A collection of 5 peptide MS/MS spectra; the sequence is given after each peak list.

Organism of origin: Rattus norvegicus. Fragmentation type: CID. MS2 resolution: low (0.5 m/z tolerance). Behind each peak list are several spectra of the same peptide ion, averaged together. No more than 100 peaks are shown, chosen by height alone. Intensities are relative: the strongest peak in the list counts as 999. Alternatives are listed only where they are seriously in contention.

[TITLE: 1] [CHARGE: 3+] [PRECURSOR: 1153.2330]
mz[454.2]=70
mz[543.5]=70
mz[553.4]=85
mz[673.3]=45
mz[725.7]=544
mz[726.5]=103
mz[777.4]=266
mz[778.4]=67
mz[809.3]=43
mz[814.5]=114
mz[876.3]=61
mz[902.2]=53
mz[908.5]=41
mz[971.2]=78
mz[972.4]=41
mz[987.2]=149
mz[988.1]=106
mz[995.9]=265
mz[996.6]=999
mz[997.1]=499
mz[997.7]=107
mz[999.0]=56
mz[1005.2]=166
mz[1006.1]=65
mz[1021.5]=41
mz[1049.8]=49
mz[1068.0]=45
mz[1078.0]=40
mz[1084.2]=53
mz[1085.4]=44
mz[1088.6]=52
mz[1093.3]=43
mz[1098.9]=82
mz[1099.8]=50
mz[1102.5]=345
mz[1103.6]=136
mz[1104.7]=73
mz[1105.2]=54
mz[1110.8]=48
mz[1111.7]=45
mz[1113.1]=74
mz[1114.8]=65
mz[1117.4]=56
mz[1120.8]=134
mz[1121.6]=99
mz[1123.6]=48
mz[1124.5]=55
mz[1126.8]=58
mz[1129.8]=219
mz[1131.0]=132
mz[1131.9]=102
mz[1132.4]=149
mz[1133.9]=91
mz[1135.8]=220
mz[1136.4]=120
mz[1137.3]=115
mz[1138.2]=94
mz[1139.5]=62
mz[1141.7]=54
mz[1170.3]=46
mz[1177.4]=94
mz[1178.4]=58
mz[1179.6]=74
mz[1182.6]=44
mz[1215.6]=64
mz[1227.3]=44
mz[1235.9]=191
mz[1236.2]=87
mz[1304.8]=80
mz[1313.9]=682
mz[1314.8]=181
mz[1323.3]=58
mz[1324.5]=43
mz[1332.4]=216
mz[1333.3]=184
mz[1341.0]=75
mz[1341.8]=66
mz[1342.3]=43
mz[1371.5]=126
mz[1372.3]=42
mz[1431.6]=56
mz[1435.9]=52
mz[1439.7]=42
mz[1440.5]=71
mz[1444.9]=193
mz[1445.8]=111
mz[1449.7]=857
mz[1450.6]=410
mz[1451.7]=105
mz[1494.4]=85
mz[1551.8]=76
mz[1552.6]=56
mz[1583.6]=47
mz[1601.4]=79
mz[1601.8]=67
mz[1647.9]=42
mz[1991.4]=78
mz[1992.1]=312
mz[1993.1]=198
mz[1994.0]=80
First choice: QQVDVFDGVLVC(+57.02)TGHHTDPHLPLDSFPGIEK 0.99
Matched peaks: [(996.6, "y(27)^3"), (1449.7, "y(13)"), (1313.9, "y(24)^2"), (725.7, "y(13)^2"), (1450.6, "y(13) 13C"), (1102.5, "y(10)"), (777.4, "y(7)"), (995.9, "b(18)-H2O^2"), (1129.8, "y(20)^2"), (1444.9, "y(26)^2"), (1235.9, "y(22)^2"), (1103.6, "y(10) 13C"), (1371.5, "y(25)^2"), (1494.4, "y(27)^2"), (1601.4, "y(29)^2"), (1551.8, "y(28)^2"), (1341.0, "b(24)^2"), (454.2, "b(4)-NH3"), (778.4, "y(7) 13C"), (1215.6, "y(11)"), (673.3, "y(6)-NH3"), (1182.6, "b(11)-H2O")]

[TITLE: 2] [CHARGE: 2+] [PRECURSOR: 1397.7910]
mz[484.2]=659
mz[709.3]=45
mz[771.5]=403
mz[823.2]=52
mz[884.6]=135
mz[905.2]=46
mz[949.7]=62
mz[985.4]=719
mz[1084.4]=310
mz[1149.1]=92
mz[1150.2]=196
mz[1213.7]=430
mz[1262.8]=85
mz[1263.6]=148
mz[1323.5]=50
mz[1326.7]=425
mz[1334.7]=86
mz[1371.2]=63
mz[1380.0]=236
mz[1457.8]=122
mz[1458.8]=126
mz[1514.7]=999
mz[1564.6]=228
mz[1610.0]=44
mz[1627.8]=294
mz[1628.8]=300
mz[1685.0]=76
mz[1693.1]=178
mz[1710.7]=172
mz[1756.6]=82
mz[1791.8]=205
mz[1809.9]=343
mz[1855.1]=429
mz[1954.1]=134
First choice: QNIASVLDVNLLGMIEVTLSTVPLVR 0.90
Matched peaks: [(1514.7, "y(14)"), (985.4, "y(9)"), (484.2, "y(4)"), (1213.7, "y(11)"), (1855.1, "y(17)"), (1326.7, "y(12)"), (771.5, "y(7)"), (1809.9, "b(17)"), (1084.4, "y(10)"), (1628.8, "y(15) 13C"), (1627.8, "y(15)"), (1564.6, "b(15)-NH3"), (1791.8, "b(17)-H2O"), (1710.7, "b(16)"), (1263.6, "b(12)-NH3"), (884.6, "y(8)"), (1954.1, "y(18)"), (1458.8, "y(13) 13C"), (1457.8, "y(13)"), (1262.8, "b(12)-H2O"), (823.2, "b(8)-H2O"), (709.3, "b(7)-NH3"), (1610.0, "y(15)-H2O")]

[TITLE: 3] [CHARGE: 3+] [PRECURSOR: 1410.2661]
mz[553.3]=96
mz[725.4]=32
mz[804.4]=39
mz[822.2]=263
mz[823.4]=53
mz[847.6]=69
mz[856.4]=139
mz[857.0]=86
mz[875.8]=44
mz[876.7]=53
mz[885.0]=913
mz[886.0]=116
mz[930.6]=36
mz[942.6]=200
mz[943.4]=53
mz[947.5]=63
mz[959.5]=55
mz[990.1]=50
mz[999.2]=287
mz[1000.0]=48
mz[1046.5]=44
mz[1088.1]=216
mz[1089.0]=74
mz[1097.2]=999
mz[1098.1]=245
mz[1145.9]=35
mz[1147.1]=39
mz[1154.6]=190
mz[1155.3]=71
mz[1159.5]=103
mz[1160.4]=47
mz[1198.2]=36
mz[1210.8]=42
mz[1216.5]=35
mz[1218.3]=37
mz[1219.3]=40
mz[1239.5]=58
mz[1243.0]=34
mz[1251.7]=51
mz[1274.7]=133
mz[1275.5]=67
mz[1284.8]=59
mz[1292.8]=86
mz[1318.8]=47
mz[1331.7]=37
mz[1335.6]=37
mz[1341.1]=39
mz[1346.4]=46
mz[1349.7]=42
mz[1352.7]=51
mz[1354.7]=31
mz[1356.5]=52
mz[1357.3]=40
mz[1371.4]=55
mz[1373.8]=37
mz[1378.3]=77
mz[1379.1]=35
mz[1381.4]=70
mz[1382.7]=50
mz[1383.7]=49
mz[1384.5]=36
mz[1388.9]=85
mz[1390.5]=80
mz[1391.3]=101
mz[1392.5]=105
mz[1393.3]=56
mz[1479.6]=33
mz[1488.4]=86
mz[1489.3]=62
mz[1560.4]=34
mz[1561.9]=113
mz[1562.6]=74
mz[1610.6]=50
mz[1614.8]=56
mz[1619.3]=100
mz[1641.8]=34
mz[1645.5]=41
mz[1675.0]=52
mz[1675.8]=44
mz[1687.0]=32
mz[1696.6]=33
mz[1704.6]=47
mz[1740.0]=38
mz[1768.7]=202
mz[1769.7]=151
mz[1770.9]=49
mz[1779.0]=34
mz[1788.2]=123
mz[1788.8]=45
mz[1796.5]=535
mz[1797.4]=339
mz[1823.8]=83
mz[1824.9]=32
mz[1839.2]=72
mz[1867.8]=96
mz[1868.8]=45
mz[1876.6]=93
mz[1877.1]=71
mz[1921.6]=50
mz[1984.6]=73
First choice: SSTTTC(+57.02)PEQDFYGGNFEDPVLDGPPQDDLSHPGDYENK 0.99
Matched peaks: [(1097.2, "y(20)^2"), (885.0, "y(16)^2"), (1796.5, "y(32)^2"), (999.2, "y(18)^2"), (822.2, "y(7)"), (1088.1, "y(20)-H2O^2"), (1768.7, "y(16)"), (942.6, "y(17)^2"), (1154.6, "y(21)^2"), (1769.7, "y(16) 13C"), (856.4, "y(15)^2 or y(23)-H2O^3"), (1274.7, "y(11)"), (1561.9, "y(28)^2"), (1159.5, "y(10)"), (1619.3, "y(29)^2"), (553.3, "y(4)"), (1876.6, "y(33)^2"), (1292.8, "y(23)^2"), (1488.4, "y(27)^2"), (1378.3, "y(25)^2"), (1275.5, "y(11) 13C"), (1614.8, "y(14)"), (959.5, "y(8)"), (1356.5, "b(25)^2"), (1921.6, "b(17)"), (1160.4, "y(10) 13C"), (1046.5, "y(9)"), (1349.7, "y(24)^2"), (1645.5, "b(15)"), (804.4, "y(7)-H2O"), (725.4, "y(6)")]

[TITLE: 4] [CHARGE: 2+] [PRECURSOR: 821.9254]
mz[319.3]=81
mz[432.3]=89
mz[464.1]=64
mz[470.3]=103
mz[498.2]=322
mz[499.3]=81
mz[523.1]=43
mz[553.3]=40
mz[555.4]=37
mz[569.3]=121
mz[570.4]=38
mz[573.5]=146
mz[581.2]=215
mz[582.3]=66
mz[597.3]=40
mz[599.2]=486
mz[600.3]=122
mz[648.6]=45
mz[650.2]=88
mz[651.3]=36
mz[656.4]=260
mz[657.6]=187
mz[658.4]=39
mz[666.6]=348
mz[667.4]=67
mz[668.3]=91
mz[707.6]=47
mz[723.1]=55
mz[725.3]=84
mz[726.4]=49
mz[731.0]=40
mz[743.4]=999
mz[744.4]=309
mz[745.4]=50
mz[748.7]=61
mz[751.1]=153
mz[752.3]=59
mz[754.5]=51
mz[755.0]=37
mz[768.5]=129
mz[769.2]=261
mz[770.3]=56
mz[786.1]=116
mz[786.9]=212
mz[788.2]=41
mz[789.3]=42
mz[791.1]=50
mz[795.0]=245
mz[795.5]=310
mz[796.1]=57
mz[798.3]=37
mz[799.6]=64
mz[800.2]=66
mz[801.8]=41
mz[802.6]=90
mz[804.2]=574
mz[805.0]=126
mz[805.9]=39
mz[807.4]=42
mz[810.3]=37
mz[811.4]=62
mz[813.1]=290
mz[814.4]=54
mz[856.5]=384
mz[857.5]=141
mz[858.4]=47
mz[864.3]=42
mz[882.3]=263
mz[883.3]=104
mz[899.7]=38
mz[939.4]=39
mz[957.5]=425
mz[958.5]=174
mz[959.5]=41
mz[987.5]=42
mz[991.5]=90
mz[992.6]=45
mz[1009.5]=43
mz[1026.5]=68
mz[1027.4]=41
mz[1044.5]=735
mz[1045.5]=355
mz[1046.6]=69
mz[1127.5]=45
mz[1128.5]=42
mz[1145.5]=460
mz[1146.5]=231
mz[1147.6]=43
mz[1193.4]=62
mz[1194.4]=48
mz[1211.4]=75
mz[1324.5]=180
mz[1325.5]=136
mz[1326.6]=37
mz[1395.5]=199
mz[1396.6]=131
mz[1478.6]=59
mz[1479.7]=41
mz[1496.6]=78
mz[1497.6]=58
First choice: Q(-17.03)SIWTSTISSHLATK 0.99
Matched peaks: [(743.4, "y(7)"), (1044.5, "y(10)"), (599.2, "b(5)"), (1145.5, "y(11)"), (957.5, "y(9)"), (856.5, "y(8)"), (1045.5, "y(10) 13C"), (666.6, "y(12)^2"), (498.2, "b(4)"), (744.4, "y(7) 13C"), (813.1, "precursor-H2O^2"), (882.3, "b(8)-H2O"), (769.2, "b(7)-H2O"), (656.4, "y(6)"), (1146.5, "y(11) 13C"), (581.2, "b(5)-H2O"), (1395.5, "b(13)"), (1324.5, "b(12)"), (958.5, "y(9) 13C"), (573.5, "y(11)^2"), (857.5, "y(8) 13C"), (1325.5, "b(12) 13C"), (1396.6, "b(13) 13C"), (600.3, "b(5) 13C"), (569.3, "y(5)"), (883.3, "b(8)-H2O 13C"), (470.3, "a(4) or y(9)-H2O^2"), (668.3, "b(6)-H2O"), (432.3, "y(4)"), (725.3, "y(7)-H2O"), (319.3, "y(3)"), (499.3, "b(4) 13C"), (1496.6, "b(14)"), (1211.4, "b(11)"), (1026.5, "y(10)-H2O"), (1193.4, "b(11)-H2O"), (1478.6, "b(14)-H2O"), (1497.6, "b(14) 13C"), (1127.5, "y(11)-H2O"), (987.5, "b(9)"), (939.4, "y(9)-H2O"), (570.4, "y(5) 13C")]

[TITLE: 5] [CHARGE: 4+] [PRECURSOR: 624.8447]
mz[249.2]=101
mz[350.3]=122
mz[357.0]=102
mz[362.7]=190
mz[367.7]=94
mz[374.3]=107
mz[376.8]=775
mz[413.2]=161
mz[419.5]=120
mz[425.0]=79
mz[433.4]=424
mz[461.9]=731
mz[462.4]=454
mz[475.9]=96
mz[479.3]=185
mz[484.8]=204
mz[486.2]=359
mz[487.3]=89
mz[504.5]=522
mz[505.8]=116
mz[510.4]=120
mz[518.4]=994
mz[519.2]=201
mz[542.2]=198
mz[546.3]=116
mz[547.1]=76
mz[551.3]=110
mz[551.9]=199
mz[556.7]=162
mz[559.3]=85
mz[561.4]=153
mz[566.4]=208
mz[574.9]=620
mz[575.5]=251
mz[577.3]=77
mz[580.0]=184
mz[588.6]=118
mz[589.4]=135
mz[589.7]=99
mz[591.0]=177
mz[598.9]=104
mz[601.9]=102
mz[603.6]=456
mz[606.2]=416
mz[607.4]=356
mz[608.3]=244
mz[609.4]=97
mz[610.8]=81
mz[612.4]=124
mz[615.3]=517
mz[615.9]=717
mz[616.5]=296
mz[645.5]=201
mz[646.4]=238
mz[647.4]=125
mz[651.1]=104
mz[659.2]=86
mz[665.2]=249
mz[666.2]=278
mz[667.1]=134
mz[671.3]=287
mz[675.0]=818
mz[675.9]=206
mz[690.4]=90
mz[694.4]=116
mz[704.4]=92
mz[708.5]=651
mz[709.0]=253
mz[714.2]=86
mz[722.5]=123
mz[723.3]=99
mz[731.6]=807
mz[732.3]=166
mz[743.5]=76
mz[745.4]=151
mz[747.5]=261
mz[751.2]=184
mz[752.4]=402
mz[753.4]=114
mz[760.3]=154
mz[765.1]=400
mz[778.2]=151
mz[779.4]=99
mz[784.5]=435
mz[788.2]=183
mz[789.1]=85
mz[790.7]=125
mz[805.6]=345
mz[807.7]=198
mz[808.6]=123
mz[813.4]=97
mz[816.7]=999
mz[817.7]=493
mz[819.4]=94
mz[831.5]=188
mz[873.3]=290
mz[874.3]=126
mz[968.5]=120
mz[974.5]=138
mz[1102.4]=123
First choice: RAEEEHLGILGPLIHADVGDKVK 0.99
Matched peaks: [(816.7, "y(16)^2"), (518.4, "b(9)^2"), (675.0, "y(13)^2"), (731.6, "y(14)^2"), (376.8, "b(6)^2"), (461.9, "b(8)^2"), (708.5, "b(13)^2 or b(20)^3"), (574.9, "b(10)^2"), (615.3, "b(5)"), (603.6, "b(11)^2"), (784.5, "b(22)^3"), (433.4, "b(7)^2"), (752.4, "b(6)"), (765.1, "b(14)^2"), (486.2, "b(4)"), (873.3, "y(17)^2"), (646.4, "y(12)^2"), (645.5, "y(6)"), (831.5, "y(8)"), (788.2, "y(15)^2"), (760.3, "y(7)"), (968.5, "y(9)"), (546.3, "y(5)"), (753.4, "b(6) 13C"), (374.3, "y(3)"), (487.3, "b(4) 13C"), (743.5, "y(7)-NH3")]